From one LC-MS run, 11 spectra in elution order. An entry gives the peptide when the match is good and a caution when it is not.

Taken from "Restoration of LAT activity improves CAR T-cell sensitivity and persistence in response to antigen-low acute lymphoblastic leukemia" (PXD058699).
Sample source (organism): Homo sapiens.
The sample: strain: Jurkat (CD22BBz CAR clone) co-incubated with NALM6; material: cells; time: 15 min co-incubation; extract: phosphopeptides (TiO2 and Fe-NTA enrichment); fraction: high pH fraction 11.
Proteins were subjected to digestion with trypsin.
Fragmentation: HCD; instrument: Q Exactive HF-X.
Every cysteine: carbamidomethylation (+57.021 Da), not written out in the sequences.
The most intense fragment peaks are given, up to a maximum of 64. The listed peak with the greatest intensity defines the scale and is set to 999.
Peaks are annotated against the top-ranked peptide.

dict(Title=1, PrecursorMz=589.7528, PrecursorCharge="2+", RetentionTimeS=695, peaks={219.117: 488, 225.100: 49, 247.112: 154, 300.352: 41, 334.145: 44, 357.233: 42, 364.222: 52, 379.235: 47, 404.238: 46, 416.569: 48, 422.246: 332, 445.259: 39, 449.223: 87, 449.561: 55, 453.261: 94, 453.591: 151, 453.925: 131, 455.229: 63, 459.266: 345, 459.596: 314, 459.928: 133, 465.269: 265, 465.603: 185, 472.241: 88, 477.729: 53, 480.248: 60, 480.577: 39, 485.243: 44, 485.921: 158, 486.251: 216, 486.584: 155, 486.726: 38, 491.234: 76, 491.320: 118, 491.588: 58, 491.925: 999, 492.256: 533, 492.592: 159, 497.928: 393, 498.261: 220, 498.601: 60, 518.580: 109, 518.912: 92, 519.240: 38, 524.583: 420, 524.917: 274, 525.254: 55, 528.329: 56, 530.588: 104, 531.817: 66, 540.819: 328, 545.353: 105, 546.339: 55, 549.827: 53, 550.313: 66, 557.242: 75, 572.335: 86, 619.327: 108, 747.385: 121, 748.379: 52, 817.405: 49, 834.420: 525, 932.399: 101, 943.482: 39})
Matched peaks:
422.246: y4
550.313: y5
932.399: y8
247.112: b2
334.145: b3
404.238: y4-H2O
619.327: y6-H3PO4
747.385: y7-H3PO4
834.420: y8-H3PO4
219.117: a2
Top hit: M(ox)VSQS(ph)QPGSR(+6)
Match confidence: confident
Elemental formula: C36[13C]6H74N15O20PS

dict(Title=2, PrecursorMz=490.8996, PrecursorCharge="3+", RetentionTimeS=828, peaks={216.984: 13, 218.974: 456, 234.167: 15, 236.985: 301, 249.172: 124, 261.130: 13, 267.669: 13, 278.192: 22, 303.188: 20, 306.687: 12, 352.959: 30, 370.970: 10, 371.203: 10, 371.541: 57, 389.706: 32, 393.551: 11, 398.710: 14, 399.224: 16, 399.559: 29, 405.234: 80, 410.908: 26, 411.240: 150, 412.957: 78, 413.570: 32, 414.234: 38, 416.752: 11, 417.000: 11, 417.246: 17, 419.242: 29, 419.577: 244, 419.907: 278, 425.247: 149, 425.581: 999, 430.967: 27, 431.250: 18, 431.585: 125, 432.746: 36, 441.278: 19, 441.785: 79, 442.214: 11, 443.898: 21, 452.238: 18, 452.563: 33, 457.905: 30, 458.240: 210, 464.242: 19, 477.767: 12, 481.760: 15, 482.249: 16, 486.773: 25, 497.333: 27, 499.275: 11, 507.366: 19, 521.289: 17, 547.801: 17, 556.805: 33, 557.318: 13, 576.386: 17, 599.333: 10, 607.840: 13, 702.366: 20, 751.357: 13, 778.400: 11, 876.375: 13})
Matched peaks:
278.192: y2
497.333: y4
249.172: y4(2+)
306.687: y5(2+)
371.203: y6(2+)
234.167: b2
486.773: y8-H3PO4(2+)
303.188: b3-H3PO4
876.375: b7-H3PO4
458.240: precursor-H3PO4(3+)
Top hit: R(+6)AS(ph)S(ph)R(+6)EDGR(+6)PR(+6)
Match confidence: likely

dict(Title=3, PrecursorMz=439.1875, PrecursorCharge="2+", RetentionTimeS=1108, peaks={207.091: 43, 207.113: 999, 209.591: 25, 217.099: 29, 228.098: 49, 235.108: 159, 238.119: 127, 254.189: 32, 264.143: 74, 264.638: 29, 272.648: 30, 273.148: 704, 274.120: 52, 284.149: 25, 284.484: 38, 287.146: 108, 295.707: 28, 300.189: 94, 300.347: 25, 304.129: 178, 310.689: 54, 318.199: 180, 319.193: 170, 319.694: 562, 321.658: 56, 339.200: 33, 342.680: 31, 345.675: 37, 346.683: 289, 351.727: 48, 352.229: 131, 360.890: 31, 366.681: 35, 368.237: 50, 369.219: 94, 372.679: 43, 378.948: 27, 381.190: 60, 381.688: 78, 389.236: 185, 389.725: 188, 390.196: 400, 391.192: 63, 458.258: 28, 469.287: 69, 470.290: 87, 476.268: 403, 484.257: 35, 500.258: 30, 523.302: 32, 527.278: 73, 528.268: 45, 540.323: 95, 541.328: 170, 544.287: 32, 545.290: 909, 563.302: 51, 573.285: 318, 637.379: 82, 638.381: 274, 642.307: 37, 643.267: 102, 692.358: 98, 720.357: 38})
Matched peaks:
318.199: y2
389.236: y3
476.268: y4
643.267: y5
235.108: b2
300.189: y2-H2O
458.258: y4-H2O
545.290: y5-H3PO4
273.148: y5-H3PO4(2+)
692.358: y6-H3PO4
346.683: y6-H3PO4(2+)
217.099: b2-H2O
304.129: b3-H3PO4
207.113: a2
390.196: precursor-H3PO4(2+)
Top hit: SFS(ph)SAHR(+6)
Match confidence: confident
Elemental formula: C27[13C]6H51N12O14P

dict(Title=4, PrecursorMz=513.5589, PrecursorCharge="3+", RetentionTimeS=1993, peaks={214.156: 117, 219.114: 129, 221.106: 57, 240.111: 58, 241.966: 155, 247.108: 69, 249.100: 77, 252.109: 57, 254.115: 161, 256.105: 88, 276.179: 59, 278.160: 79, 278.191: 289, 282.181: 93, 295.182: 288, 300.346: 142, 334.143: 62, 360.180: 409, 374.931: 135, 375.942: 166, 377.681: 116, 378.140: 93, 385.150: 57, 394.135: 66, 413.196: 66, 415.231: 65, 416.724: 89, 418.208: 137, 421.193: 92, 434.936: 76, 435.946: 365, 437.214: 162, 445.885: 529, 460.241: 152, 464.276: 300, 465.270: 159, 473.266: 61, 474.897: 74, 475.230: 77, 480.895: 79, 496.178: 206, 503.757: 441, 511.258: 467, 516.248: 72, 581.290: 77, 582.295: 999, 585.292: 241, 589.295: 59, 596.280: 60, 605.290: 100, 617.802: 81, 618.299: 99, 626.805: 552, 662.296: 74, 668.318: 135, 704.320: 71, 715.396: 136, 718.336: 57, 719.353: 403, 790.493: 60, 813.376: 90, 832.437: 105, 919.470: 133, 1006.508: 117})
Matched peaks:
295.182: y2
511.258: y4
582.295: y5
719.353: y6
360.180: y6(2+)
832.437: y7
416.724: y7(2+)
919.470: y8
460.241: y8(2+)
1006.508: y9
503.757: y9(2+)
585.292: y10(2+)
278.160: y2-NH3
626.805: y11-H3PO4(2+)
480.895: precursor-H3PO4(3+)
Top hit: STT(ph)YSSLHASENR(+6)
Match confidence: likely
Lower-ranked matches: S(ph)TTYSSLHASENR(+6) - unlikely; ST(ph)TYSSLHASENR(+6) - unlikely

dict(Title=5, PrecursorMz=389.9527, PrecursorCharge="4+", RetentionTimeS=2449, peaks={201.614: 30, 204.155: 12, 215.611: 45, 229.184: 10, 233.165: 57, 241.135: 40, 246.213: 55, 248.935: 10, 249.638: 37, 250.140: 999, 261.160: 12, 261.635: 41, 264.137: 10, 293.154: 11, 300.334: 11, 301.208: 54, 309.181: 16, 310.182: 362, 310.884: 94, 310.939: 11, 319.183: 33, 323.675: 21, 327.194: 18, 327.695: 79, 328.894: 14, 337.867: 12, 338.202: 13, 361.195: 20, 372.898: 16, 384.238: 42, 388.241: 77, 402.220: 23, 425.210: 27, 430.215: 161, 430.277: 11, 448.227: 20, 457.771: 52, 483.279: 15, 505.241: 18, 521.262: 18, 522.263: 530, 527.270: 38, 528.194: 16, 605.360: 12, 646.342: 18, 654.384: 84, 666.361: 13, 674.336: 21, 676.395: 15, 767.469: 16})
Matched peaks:
310.182: y2
425.210: y3
522.263: y4
261.635: y4(2+)
654.384: y5
327.695: y5(2+)
767.469: y6
384.238: y6(2+)
457.771: y7(2+)
337.867: y8(3+)
293.154: y2-NH3
505.241: y4-NH3
319.183: y5-NH3(2+)
361.195: b3-H2O
448.227: b4-H3PO4
528.194: b4-H2O
233.165: internal FL-CO
246.213: internal LK(+4)
261.160: internal FL
338.202: y8(3+) M+1
Top hit: ESR(+6)S(ph)PFLK(+4)PDER(+6)
Match confidence: possible
Lower-ranked matches: ES(ph)R(+6)SPFLK(+4)PDER(+6) - possible

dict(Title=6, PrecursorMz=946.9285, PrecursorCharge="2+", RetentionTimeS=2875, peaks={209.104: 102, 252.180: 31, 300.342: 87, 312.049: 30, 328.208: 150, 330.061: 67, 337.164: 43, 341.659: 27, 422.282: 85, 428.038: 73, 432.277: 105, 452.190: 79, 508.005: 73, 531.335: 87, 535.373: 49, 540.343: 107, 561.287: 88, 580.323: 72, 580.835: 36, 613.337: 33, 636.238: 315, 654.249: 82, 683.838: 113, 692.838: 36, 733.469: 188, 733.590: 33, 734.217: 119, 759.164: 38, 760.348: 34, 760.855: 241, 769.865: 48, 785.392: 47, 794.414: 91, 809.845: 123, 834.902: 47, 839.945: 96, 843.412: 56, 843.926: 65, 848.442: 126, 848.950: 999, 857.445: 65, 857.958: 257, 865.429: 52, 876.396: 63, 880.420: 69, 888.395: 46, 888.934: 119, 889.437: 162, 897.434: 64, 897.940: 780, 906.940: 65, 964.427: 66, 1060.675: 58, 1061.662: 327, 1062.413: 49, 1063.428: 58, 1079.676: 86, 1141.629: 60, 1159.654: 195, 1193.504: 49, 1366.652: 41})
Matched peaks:
252.180: y2
422.282: y4
535.373: y5
733.469: y7
1159.654: y10
580.323: y10(2+)
209.104: b2
337.164: b3
452.190: b4
734.217: b6
1061.662: y10-H3PO4
1141.629: y10-H2O
531.335: y10-H3PO4(2+)
636.238: b6-H3PO4
1062.413: b9-H3PO4
897.940: precursor-H3PO4(2+)
Top hit: HAQDS(ph)DPR(+6)S(ph)PTLGIAR(+6)
Match confidence: confident
Elemental formula: C59[13C]12H119N25O31P2

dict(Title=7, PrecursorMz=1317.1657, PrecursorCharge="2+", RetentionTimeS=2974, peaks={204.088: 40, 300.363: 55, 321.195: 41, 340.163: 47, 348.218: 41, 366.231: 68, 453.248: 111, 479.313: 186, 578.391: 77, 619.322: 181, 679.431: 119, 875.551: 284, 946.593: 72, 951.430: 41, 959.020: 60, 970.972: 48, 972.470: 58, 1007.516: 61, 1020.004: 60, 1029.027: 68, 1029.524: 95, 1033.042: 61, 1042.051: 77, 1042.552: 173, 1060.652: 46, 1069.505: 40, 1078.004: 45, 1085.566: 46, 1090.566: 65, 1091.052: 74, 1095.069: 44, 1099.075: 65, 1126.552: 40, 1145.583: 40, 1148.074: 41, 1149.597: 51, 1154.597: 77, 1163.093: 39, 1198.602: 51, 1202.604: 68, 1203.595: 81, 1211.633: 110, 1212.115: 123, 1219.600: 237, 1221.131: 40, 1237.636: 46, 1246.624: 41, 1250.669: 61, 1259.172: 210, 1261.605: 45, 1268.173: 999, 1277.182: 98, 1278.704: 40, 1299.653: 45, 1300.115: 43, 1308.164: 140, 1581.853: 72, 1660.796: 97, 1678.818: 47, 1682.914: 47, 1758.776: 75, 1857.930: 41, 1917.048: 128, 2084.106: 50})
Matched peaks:
366.231: y3
479.313: y4
578.391: y5
679.431: y6
875.551: y8
946.593: y9
1581.853: y14
1682.914: y15
1917.048: y17
959.020: y17(2+)
1091.052: y19(2+)
1148.074: y20(2+)
1212.115: y21(2+)
453.248: b4
1758.776: b15
1078.004: b19(2+)
1198.602: b21(2+)
348.218: y3-H2O
1042.051: y19-H3PO4(2+)
1099.075: y20-H3PO4(2+)
1163.093: y21-H3PO4(2+)
1203.595: y21-NH3(2+)
1211.633: y22-H3PO4(2+)
321.195: b3-H2O
619.322: b6-H3PO4
1219.600: b11-H3PO4
1660.796: b15-H3PO4
1029.027: b19-H3PO4(2+)
1069.505: b19-NH3(2+)
1085.566: b20-H3PO4(2+)
1149.597: b21-H3PO4(2+)
1268.173: precursor-H3PO4(2+)
1308.164: precursor-H2O(2+)
340.163: internal PQN
1029.524: b19-H3PO4(2+) M+1
1042.552: y19-H3PO4(2+) M+1
Top hit: IPQNPS(ph)PHTHQQQNAPVTVIQSK(+4)
Match confidence: confident
Elemental formula: C110H174[2H]4N35O38P

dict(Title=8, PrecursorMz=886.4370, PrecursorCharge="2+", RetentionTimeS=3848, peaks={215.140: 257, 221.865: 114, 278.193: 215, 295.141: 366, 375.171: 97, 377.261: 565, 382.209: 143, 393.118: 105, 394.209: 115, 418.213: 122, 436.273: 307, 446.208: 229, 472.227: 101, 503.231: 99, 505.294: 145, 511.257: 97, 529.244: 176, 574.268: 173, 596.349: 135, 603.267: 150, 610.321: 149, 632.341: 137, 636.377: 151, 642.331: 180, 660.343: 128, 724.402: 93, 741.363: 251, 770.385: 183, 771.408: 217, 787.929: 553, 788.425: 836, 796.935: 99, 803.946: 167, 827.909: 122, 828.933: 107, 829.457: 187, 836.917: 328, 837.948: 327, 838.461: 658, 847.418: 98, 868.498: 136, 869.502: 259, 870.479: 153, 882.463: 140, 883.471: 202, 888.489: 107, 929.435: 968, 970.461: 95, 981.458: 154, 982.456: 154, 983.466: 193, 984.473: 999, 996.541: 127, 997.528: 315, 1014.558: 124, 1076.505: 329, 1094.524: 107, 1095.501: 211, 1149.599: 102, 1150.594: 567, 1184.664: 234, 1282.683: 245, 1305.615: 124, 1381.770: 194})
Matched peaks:
436.273: y4
603.267: y5
984.473: y9
215.140: b2
660.343: b7
505.294: y5-H3PO4
1014.558: y10-H3PO4
1094.524: y10-H2O
1095.501: y10-NH3
1184.664: y12-H3PO4
472.227: b5-H2O
529.244: b6-H2O
642.331: b7-H2O
724.402: b8-CH4SO
770.385: b8-H2O
632.341: a7
375.171: internal GM(ox)GL
382.209: internal PGNI
446.208: internal M(ox)GLQ
Top hit: TLAGM(ox)GLQPGNIS(ph)PTSK(+4)
Match confidence: probable
Elemental formula: C71H119[2H]4N20O28PS

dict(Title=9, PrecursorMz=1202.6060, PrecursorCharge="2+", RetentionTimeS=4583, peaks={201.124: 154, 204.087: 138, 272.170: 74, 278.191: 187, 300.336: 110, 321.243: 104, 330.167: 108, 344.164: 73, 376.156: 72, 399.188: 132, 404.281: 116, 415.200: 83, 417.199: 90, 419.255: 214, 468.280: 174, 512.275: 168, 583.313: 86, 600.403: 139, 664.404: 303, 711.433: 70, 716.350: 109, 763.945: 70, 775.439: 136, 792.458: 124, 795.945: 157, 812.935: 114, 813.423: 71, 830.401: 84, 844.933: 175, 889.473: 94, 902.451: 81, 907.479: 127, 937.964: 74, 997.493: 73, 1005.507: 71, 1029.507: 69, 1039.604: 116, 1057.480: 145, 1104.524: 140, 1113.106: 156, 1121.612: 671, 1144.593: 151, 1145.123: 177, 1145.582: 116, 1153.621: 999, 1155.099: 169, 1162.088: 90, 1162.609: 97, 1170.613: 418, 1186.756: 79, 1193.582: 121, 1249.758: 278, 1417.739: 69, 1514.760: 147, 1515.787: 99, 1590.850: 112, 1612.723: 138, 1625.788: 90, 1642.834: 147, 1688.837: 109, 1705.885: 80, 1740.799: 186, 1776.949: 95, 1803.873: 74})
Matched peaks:
321.243: y3
468.280: y4
664.404: y6
792.458: y7
907.479: y8
1039.604: y9
1249.758: y11
1688.837: y16
844.933: y16(2+)
1803.873: y17
902.451: y17(2+)
937.964: y18(2+)
201.124: b2
330.167: b3
417.199: b4
716.350: b7
830.401: b9
1612.723: b16
1740.799: b17
404.281: y4-CH4SO
600.403: y6-CH4SO
775.439: y7-NH3
889.473: y8-H2O
1590.850: y16-H3PO4
795.945: y16-H3PO4(2+)
812.935: y16-CH4SO(2+)
1705.885: y17-H3PO4
1776.949: y18-H3PO4
1029.507: y20-NH3(2+)
399.188: b4-H2O
512.275: b5-H2O
583.313: b6-H2O
1057.480: b12-H3PO4
1514.760: b16-H3PO4
1642.834: b17-H3PO4
1153.621: precursor-H3PO4(2+)
1193.582: precursor-H2O(2+)
344.164: internal PVM(ox)
415.200: internal PVM(ox)A
Top hit: SLESLADGGSAS(ph)PIK(+4)DQPVM(ox)AVK(+4)
Match confidence: probable
Lower-ranked matches: SLESLADGGS(ph)ASPIK(+4)DQPVM(ox)AVK(+4) - unlikely
Elemental formula: C98H159[2H]8N26O39PS

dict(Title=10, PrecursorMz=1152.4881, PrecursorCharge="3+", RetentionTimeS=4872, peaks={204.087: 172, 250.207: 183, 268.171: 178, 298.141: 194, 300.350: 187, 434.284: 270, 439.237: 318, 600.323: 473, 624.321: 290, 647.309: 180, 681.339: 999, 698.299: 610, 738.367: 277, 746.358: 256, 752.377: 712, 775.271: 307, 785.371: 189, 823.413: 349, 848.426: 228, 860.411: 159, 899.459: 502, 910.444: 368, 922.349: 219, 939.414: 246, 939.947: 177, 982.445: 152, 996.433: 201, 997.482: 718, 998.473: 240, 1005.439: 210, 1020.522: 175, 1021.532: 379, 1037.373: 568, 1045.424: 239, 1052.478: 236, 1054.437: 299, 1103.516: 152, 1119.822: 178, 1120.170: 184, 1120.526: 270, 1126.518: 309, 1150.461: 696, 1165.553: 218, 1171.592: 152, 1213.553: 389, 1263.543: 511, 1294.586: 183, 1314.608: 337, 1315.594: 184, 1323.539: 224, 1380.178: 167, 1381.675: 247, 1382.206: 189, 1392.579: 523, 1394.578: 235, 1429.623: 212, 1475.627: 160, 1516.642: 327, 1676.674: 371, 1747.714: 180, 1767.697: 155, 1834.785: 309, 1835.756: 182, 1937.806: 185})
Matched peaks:
268.171: y2
439.237: y4
624.321: y6
681.339: y7
752.377: y8
823.413: y9
910.444: y10
997.482: y11
1126.518: y12
1213.553: y13
1314.608: y14
1429.623: y15
1516.642: y16
1676.674: y17
1747.714: y18
1834.785: y19
775.271: b7
922.349: b8
1037.373: b9
1150.461: b10
1263.543: b11
1392.579: b12
1052.478: b10-H3PO4
1165.553: b11-H3PO4
1294.586: b12-H3PO4
1475.627: b13-H2O
1119.822: precursor-H3PO4(3+)
Top hit: R(+6)GS(ph)DASDFDLLETQSACSDTSESSAAGGQGNSR(+6)
Match confidence: possible
Lower-ranked matches: R(+6)GSDAS(ph)DFDLLETQSACSDTSESSAAGGQGNSR(+6) - possible

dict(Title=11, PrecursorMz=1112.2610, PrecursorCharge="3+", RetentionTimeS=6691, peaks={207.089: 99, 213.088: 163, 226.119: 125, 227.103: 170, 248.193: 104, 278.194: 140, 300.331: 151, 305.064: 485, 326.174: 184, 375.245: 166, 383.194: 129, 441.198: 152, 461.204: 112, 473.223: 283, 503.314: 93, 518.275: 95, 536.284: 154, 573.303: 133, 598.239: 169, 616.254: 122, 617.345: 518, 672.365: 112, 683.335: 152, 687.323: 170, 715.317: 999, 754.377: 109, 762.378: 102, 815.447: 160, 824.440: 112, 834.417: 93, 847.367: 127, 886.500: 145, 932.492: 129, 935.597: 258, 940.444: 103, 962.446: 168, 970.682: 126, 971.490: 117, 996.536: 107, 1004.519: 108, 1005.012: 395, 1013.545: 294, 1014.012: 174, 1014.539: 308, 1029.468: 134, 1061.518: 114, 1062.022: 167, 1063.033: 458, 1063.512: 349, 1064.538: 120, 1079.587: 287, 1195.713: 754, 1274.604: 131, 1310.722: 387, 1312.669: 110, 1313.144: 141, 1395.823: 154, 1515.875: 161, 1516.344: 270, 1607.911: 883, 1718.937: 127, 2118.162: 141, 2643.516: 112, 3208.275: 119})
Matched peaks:
935.597: y8
1195.713: y10
1395.823: y12
1607.911: y14
2118.162: y19
1310.722: y24(2+)
1515.875: y28(2+)
305.064: b2
616.254: b5
715.317: b6
1014.012: b19(2+)
1313.144: b24(2+)
1718.937: y15-NH3
207.089: b2-H3PO4
518.275: b5-H3PO4
598.239: b5-H2O
617.345: b6-H3PO4
815.447: b8-H3PO4
886.500: b9-H3PO4
1005.012: b19-H2O(2+)
1061.518: b20-H2O(2+)
1062.022: b20-NH3(2+)
687.323: a6
1079.587: precursor-H3PO4(3+)
213.088: internal PD
226.119: internal QP
383.194: internal PDAV
503.314: internal PTATK(+4)
573.303: internal PQYLA
Top hit: HS(ph)PTLVPTATK(+4)PDAVQPDSLPYPQYLAVIK(+4)
Match confidence: probable
Elemental formula: C150H229[2H]8N36O47P